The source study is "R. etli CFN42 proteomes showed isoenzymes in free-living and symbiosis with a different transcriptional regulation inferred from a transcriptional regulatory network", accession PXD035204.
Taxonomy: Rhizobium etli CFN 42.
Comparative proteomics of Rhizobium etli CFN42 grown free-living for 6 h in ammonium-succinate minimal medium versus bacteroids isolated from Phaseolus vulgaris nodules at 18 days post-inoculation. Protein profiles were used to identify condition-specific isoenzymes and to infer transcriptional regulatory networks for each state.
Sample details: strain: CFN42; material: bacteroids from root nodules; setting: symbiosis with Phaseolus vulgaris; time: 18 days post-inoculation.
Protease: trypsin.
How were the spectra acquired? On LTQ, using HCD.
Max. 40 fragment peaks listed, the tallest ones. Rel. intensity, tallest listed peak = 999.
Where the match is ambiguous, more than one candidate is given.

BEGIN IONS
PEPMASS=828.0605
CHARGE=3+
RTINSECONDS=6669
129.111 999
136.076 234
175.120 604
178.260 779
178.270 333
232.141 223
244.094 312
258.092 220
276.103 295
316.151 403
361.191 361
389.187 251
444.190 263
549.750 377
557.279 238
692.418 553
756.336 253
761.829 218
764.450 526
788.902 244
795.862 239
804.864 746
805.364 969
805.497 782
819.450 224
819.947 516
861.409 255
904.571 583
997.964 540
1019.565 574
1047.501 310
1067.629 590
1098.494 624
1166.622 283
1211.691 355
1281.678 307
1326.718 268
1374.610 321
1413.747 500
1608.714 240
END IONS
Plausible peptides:
1) MSGLVC(+57.02)LLPHGYEGQGPEHSSAR (90%)
Elemental formula: C105H164N32O34S2
Calculated mass: 2481.1529 Da
Error: +2.7 ppm
Matched intensity: 36%
Cleavages seen: 9 of 22
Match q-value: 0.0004
Species: Rhizobium etli
Order taken from the database: M1-G3, C6-L7, G11-E18, H19-A22
Assignments:
y15(2+) isotope	805.364
y15(2+)	804.864
y1	175.120
y18(2+)	997.964
a4	361.191
y13	1374.610
y19(2+)	1047.501
b3	276.103
y16(2+)	861.409
y14(2+)	756.336
b4	389.187
y15	1608.714
y15-18(2+)	795.862
y5	557.279
Y immonium	136.076
b3-18	258.092